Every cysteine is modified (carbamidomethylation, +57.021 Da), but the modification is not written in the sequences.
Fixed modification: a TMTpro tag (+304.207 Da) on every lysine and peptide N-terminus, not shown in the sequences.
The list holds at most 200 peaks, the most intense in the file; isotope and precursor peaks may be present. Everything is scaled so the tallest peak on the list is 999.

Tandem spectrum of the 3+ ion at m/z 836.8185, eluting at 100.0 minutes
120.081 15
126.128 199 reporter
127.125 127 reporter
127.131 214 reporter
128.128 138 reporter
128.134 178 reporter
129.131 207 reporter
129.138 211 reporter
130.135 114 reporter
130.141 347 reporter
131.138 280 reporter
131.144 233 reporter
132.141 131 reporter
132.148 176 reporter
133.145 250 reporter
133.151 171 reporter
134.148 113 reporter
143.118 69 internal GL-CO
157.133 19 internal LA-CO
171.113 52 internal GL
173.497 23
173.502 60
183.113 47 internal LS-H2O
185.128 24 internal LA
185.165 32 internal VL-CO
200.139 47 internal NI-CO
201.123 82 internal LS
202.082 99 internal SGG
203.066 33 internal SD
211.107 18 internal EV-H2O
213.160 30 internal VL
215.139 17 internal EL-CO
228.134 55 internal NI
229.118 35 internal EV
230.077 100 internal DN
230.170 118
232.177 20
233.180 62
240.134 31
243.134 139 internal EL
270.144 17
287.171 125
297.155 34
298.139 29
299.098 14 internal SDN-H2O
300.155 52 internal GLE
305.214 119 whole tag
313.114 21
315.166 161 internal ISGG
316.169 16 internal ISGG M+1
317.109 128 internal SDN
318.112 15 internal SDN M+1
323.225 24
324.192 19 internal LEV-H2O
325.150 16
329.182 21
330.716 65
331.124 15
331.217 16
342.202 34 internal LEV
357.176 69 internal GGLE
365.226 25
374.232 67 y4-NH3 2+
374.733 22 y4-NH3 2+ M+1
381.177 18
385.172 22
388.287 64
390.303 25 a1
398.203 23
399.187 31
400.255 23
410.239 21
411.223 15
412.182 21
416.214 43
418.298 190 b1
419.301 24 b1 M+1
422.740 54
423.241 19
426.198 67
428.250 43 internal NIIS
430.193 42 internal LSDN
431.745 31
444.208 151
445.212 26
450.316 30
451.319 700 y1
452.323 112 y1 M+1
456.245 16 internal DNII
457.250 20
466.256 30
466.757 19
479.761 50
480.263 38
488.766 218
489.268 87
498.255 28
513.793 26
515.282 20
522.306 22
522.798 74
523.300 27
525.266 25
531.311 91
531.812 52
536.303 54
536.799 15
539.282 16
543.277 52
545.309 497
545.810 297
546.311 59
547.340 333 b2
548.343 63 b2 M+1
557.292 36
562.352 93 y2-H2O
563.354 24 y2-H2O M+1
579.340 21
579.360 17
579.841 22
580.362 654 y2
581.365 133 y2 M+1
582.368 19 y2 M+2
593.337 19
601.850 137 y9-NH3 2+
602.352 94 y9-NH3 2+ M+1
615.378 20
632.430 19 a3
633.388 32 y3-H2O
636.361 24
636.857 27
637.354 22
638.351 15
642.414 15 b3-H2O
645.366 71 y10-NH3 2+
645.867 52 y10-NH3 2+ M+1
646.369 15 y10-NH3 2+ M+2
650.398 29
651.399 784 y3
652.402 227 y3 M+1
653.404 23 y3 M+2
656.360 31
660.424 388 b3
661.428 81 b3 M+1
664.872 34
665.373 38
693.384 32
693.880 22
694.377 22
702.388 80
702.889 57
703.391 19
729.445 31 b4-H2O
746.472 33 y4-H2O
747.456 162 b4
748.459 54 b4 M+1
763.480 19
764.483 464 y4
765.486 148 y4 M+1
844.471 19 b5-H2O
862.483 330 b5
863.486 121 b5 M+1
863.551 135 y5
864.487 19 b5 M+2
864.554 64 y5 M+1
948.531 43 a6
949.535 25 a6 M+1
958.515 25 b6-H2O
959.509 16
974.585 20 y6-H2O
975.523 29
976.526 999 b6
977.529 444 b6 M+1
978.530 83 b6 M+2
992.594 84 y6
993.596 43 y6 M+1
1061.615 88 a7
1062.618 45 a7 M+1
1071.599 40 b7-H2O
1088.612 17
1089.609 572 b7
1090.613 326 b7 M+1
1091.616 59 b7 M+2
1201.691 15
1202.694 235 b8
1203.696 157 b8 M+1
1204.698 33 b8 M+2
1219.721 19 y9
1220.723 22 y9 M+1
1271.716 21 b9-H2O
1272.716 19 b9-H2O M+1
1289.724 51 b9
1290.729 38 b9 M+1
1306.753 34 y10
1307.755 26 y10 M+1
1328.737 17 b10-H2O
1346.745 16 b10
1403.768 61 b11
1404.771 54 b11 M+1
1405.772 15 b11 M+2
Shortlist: {"LELSDNIISGGLEVLAEK": "99%"}
Elemental formula: C99[13C]14H192N22[15N]4O36; Calculated mass: 2507.4344 Da; Mass error: -0.3 ppm; Share of listed intensity explained: 79%; Backbone bonds with an ion: 17 of 17; Source protein: Acidic leucine-rich nuclear phosphoprotein 32 family member E (Anp32e, Q5XIE0); Residues: 69-86; Species: Rattus norvegicus; Observed mass: 2507.434 Da; Order not fixed by the main ion series: none

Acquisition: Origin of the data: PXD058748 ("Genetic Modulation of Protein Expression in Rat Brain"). Sample species: Rattus norvegicus. Enzyme used for proteolysis: trypsin. The spectra come from Orbitrap Fusion, and fragmentation was by HCD.